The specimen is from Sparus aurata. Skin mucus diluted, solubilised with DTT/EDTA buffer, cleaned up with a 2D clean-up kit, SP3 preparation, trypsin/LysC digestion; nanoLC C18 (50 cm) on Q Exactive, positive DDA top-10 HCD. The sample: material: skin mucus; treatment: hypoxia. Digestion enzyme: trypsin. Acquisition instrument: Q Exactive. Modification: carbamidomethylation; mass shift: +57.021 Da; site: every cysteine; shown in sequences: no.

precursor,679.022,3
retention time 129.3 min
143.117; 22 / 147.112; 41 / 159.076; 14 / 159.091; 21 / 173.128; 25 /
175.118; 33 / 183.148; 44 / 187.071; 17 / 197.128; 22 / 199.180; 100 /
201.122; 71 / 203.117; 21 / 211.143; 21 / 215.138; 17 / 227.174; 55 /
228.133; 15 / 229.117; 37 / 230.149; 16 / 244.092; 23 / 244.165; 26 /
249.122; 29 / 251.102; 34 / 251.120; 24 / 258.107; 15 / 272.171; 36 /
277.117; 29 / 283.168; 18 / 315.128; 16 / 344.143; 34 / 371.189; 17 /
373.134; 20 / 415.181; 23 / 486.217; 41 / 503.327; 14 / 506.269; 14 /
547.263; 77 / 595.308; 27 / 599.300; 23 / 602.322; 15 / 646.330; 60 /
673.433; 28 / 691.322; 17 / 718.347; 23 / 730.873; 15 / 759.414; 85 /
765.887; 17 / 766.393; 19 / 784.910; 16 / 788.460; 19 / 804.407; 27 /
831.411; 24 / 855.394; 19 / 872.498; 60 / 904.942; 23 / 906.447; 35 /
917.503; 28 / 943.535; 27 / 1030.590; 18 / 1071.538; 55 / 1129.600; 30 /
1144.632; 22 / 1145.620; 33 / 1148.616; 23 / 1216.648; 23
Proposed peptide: LLFMANEADLEDGLSIRK (almost certain, 99%)
Modified residues: none | Elemental formula: C89H147N23O29S | Monoisotopic mass: 2034.0456 Da | From protein: Translation initiation factor eIF2B subunit gamma (EIF2B3, A0A671X990) | Location: 171-188 | Protein's organism: Sparus aurata | Neutral mass: 2034.044 Da
Ions assigned:
m/z 147.112: y1 +K
m/z 503.327: y4 +SIR
m/z 673.433: y6 +GL
m/z 788.460: y7 +D
m/z 917.503: y8 +E
m/z 1030.590: y9 +L
m/z 1145.620: y10 +D
m/z 1216.648: y11 +A
m/z 765.887: y14²⁺ +ANE
m/z 831.411: y15²⁺ +M
m/z 904.942: y16²⁺ +F
m/z 227.174: b2 +LL
m/z 199.180: a2
m/z 315.128: int ANE
m/z 415.181: int LEDG
m/z 766.393: y14²⁺ 13C